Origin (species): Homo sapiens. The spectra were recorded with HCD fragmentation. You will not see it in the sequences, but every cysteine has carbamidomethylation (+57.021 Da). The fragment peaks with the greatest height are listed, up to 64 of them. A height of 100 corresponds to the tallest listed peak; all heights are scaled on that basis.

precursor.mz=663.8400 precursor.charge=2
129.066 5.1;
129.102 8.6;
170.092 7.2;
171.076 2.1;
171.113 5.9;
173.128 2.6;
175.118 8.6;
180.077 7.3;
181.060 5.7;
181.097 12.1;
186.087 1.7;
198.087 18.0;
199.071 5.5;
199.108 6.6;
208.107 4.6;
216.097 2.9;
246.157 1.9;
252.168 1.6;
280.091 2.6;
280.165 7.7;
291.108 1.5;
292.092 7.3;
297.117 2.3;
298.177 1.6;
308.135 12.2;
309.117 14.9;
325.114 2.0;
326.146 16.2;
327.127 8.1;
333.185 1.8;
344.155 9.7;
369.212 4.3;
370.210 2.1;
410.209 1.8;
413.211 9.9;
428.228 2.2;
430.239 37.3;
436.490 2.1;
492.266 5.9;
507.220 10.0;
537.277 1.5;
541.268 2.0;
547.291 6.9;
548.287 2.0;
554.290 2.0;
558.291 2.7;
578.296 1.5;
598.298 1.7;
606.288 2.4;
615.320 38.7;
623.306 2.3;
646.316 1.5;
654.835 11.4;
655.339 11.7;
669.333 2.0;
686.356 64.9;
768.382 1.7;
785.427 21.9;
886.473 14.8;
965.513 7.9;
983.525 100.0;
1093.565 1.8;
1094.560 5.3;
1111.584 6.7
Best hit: QSQPTVAGQPSAR
Est. probability: 99%
Mods: none
Molecular formula: C54H91N19O20
Share of listed intensity explained: 81%
Protein match: Receptor-type tyrosine-protein phosphatase-like N (PTPRN, Q16849)
Species: Homo sapiens
Annotation: 129.066 internal-AG, 171.113 internal-VA, 175.118 y1, 181.097 internal-PT-H2O, 186.087 internal-GQ, 198.087 b2-H2O, 199.071 b2-NH3, 199.108 internal-PT, 216.097 b2, 246.157 y2, 280.165 internal-PTV-H2O, 298.177 internal-PTV, 326.146 b3-H2O, 327.127 b3-NH3, 333.185 y3, 344.155 b3, 369.212 internal-PTVA, 413.211 y4-NH3, 430.239 y4, 492.266 y10++, 541.268 y5-NH3, 547.291 y11-H2O++, 554.290 internal-PTVAGQ, 558.291 y5, 598.298 y6-NH3, 615.320 y6, 623.306 b6-H2O, 654.835 precursor-H2O++, 655.339 precursor-H2O++ iso1, 669.333 y7-NH3, 686.356 y7, 785.427 y8, 886.473 y9, 965.513 y10-H2O, 983.525 y10, 1093.565 y11-H2O, 1094.560 y11-NH3, 1111.584 y11